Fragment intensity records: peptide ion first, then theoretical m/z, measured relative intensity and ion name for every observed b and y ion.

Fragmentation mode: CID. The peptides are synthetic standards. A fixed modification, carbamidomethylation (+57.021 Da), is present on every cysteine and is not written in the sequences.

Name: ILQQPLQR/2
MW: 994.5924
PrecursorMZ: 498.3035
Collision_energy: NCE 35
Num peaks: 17
175.119 237 y1
227.175 324 b2
257.161 204 y4^2
303.178 94 y2
321.190 9 y5^2
355.234 293 b3
385.219 999 y6^2
416.262 47 y3
441.761 465 y7^2
483.293 423 b4
513.314 885 y4
580.345 34 b5
641.373 661 y5
693.429 73 b6
769.432 701 y6
821.488 190 b7
882.516 28 y7

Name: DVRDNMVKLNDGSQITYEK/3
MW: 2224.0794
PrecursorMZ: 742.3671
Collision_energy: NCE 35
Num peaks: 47
276.155 42 y2
327.179 4 y5^2
366.161 10 b6^2
371.204 51 b3
391.208 8 y6^2
439.219 126 y3
463.235 8 y8^2
479.742 37 b8^2
486.231 94 b4
536.284 213 b9^2
540.266 219 y4
577.770 18 y10^2
593.306 282 b10^2
600.274 74 b5
634.312 68 y11^2
650.819 430 b11^2
653.350 124 y5
679.330 40 b12^2
698.359 724 y12^2
722.846 33 b13^2
731.314 228 b6
747.894 20 y13^2
781.409 80 y6
786.875 61 b14^2
813.414 75 y14^2
830.383 999 b7
843.417 152 b15^2
868.441 114 y7
870.435 141 y15^2
893.941 45 b16^2
925.463 829 y8
958.477 397 b8
975.473 91 b17^2
1005.999 10 y17^2
1039.994 88 b18^2
1040.490 476 y9
1055.533 13 y18^2
1071.562 37 b9
1154.532 433 y10
1185.604 12 b10
1267.616 221 y11
1300.631 22 b11
1357.653 3 b12
1395.711 46 y12
1444.685 3 b13
1572.744 3 b14
1625.820 1 y14

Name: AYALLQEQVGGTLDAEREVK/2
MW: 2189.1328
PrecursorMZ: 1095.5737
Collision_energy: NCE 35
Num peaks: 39
306.145 10 b3
375.224 12 y3
419.229 82 b4
531.325 172 y4
532.313 181 b5
559.296 2 y10^2
637.341 22 y12^2
660.367 145 y5
660.372 145 b6
701.370 23 y13^2
731.405 885 y6
789.414 110 b7
829.921 78 y15^2
846.432 175 y7
908.465 18 b17^2
917.473 157 b8
943.005 283 y17^2
959.516 155 y8
972.987 66 b18^2
1016.541 266 b9
1060.055 54 y19^2
1060.563 144 y9
1073.563 134 b10
1117.585 239 y10
1130.584 46 b11
1174.606 999 y11
1231.632 64 b12
1273.675 348 y12
1344.716 32 b13
1401.733 287 y13
1459.743 158 b14
1530.776 302 y14
1530.780 302 b15
1658.834 185 y15
1659.822 187 b16
1771.918 90 y16
1815.924 30 b17
1885.003 19 y17
1944.966 68 b18

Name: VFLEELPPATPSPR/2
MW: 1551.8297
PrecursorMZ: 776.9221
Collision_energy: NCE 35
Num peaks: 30
247.144 6 b2
272.172 7 y2
359.204 2 y3
360.228 6 b3
363.201 1 y7^2
411.727 5 y8^2
456.257 100 y4
468.269 1 y9^2
489.271 17 b4
557.304 91 y5
597.312 2 y11^2
618.313 53 b5
628.341 2 y6
653.854 31 y12^2
725.394 34 y7
727.388 5 y13^2
731.397 649 b6
822.447 999 y8
828.450 25 b7
925.503 2 b8
935.531 67 y9
996.540 88 b9
1064.573 34 y10
1097.588 88 b10
1193.616 23 y11
1194.641 11 b11
1281.672 9 b12
1306.700 6 y12
1378.725 1 b13
1453.769 1 y13

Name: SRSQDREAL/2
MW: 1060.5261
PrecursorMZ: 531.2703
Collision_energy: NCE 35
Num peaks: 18
203.139 19 y2
230.119 10 b4^2
244.140 80 b2
287.633 6 b5^2
331.172 48 b3
332.182 5 y3
365.683 187 b6^2
409.704 24 y7^2
430.204 336 b7^2
459.231 83 b4
465.723 571 b8^2
488.283 999 y4
574.258 798 b5
603.310 63 y5
731.368 62 y6
818.400 243 y7
859.402 31 b7
930.439 12 b8

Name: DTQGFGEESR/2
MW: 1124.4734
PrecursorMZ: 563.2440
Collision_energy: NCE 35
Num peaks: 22
175.119 26 y1
217.082 47 b2
262.151 157 y2
289.132 4 y5^2
345.140 58 b3
362.667 11 y6^2
391.177 190 y7^2
391.194 190 y3
402.162 169 b4
455.207 710 y8^2
505.731 100 y9^2
520.236 122 y4
549.230 404 b5
577.258 999 y5
606.252 41 b6
724.326 315 y6
735.294 70 b7
781.348 994 y7
864.337 86 b8
909.406 145 y8
951.369 43 b9
1010.454 2 y9

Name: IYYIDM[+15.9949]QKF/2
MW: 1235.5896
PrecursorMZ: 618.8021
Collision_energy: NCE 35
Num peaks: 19
277.155 383 b2
285.141 2 y4^2
294.181 35 y2
399.197 2 y6^2
422.240 17 y3
440.218 301 b3
480.728 126 y7^2
536.263 233 b8^2
553.302 129 b4
562.260 123 y8^2
569.275 109 y4
668.329 80 b5
684.302 335 y5
797.386 333 y6
815.364 36 b6
943.423 176 b7
960.450 999 y7
1071.518 84 b8
1123.513 56 y8

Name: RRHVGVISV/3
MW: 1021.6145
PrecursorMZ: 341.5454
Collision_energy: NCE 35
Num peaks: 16
118.086 86 y1
157.108 1 b2^2
205.118 129 y2
225.638 1 b3^2
275.172 1 b4^2
303.683 5 b5^2
313.210 113 b2
318.202 8 y3
353.217 27 b6^2
409.759 575 b7^2
417.271 1 y4
433.764 1 y8^2
450.268 1 b3
453.275 999 b8^2
474.292 1 y5
549.337 1 b4

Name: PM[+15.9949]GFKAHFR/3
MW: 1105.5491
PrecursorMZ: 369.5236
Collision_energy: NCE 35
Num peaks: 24
175.119 112 y1
230.127 371 y3^2
245.095 175 b2
265.645 398 y4^2
289.144 41 b5^2
302.117 37 b3
322.187 330 y2
324.662 91 b6^2
329.693 102 y5^2
393.192 106 b7^2
403.227 51 y6^2
431.738 782 y7^2
449.185 106 b4
459.246 345 y3
466.726 105 b8^2
505.255 999 y8^2
530.283 280 y4
577.280 94 b5
648.317 14 b6
658.378 32 y5
785.376 1 b7
805.447 4 y6
862.468 2 y7
932.445 1 b8

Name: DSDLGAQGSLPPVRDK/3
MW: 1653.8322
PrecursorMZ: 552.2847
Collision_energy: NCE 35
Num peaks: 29
203.066 29 b2
209.624 1 y3^2
259.158 1 y4^2
262.140 2 y2
318.093 94 b3
356.211 46 y6^2
418.241 3 y3
431.177 81 b4
456.269 32 y8^2
484.780 57 y9^2
488.199 22 b5
517.309 20 y4
559.236 5 b6
584.328 98 y11^2
612.838 999 y12^2
669.380 251 y13^2
687.294 6 b7
697.357 16 b14^2
711.415 26 y6
726.894 427 y14^2
744.316 8 b8
754.871 20 b15^2
770.410 21 y15^2
824.499 3 y7
831.348 3 b9
911.531 20 y8
944.432 4 b10
968.552 1 y9
1237.606 1 b13